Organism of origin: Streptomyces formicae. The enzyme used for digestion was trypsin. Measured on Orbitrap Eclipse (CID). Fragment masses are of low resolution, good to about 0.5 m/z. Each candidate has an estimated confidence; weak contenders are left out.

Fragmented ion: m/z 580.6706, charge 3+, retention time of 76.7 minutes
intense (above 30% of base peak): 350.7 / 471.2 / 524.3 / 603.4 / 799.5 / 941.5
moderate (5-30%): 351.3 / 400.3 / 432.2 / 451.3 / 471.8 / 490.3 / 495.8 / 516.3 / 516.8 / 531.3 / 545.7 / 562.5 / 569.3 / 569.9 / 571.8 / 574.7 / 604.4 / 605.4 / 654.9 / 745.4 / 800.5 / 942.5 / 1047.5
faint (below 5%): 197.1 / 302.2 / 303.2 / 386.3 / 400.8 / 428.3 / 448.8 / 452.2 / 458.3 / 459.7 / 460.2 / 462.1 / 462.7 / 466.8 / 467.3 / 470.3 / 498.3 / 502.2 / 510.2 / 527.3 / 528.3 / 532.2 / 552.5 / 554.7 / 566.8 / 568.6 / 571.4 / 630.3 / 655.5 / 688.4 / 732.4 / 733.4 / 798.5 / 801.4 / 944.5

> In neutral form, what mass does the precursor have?
Subtract 1.00728 from the m/z and multiply the result by 3: 1738.990 Da.

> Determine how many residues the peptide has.
Residue count: 14.

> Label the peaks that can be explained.
432.2 = y3 +EQR; 531.3 = y4 +V; 630.3 = y5 +V; 745.4 = y6 +D; 941.5 = y8 +PV; 471.2 = y8++; 569.3 = y10++ +PV; 490.3 = b3 +(tmtpro)-GGA; 603.4 = b4 +L; 350.7 = b5++ +P; 799.5 = b6 +V; 400.3 = b6++; 448.8 = b7++ +P; 498.3 = b8++ +V; 654.9 = b11++ +DVV; 532.2 = y4 isotope; 604.4 = b4 isotope; 800.5 = b6 isotope; 942.5 = y8 isotope

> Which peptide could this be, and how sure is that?
(tmtpro)-GGALPVPVDVVEQR
Est. probability: 0.99

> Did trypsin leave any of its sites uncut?
No site was missed.

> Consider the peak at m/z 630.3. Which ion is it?
What appears at m/z 630.3 is y5, namely the last 5 residues (VVEQR), charge 1+.

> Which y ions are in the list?
y3, y4, y5, y6, y8 and y10.